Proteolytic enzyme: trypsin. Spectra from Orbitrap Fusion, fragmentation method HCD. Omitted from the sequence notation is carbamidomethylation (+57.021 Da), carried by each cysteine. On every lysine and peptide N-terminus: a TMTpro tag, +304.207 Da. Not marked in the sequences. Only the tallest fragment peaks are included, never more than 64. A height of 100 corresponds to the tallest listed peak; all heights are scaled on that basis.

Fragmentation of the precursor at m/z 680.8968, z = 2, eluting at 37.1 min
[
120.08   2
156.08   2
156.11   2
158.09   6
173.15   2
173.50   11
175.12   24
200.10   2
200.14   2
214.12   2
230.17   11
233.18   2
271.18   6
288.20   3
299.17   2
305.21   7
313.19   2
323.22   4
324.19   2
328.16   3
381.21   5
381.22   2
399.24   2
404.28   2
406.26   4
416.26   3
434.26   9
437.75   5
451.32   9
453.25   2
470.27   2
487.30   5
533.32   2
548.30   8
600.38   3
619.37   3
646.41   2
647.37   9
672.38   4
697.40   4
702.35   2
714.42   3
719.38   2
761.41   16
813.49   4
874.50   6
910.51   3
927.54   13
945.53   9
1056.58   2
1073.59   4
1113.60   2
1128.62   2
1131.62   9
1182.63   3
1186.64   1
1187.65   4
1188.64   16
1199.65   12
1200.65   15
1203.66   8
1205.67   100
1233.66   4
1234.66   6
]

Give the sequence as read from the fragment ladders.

The precursor is at m/z 680.8968, its charge is 2+, and its neutral mass is 1359.779 Da.

y fragments, read from the C-terminus, starting with one water and one proton (19.018):
y1 175.12: +156.10 = R
y2 288.20: +113.08 = L/I
y3 416.26: +128.06 = Q
y4 487.30: +71.04 = A
y5 600.38: +113.08 = L/I
y6 714.42: +114.04 = N
y7 813.49: +99.07 = V
y8 927.54: +114.05 = N
Going from the last y ion to the whole peptide (MH+): 433.25 = E with the terminal +304.21

b-ion series, N-terminus onward, starting at 1.007 (a proton):
b1 434.26: +433.25 = E with the terminal +304.21
b2 548.30: +114.04 = N
b3 647.37: +99.07 = V
b4 761.41: +114.04 = N
b5 874.50: +113.09 = L/I
b6 945.53: +71.03 = A
b7 1073.59: +128.06 = Q
Final b -> MH+ less water: 269.19 = a gap that may be L/I + R (this step gives no order)

With a calculated mass of 1359.780 Da, ENVNLAQIR is the matched peptide. The mass differences alone cannot distinguish L from I.

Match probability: 99%
Assignments: 175.12 [y1], 761.41 [b4], 927.54 [y8], 434.26 [b1], 647.37 [b3], 945.53 [b6], 548.30 [b2], 305.21 [tag ion], 271.18 [y2-NH3], 158.09 [y1-NH3], 874.50 [b5], 487.30 [y4], 1073.59 [b7], 813.49 [y7], 406.26 [a1], 672.38 [parent-NH3++], 697.40 [y6-NH3], 600.38 [y5], 714.42 [y6], 619.37 [a3], 416.26 [y3], 328.16 [internal NVN], 288.20 [y2], 910.51 [y8-NH3], 399.24 [y3-NH3], 470.27 [y4-NH3], 313.19 [internal LAQ], 299.17 [internal NLA]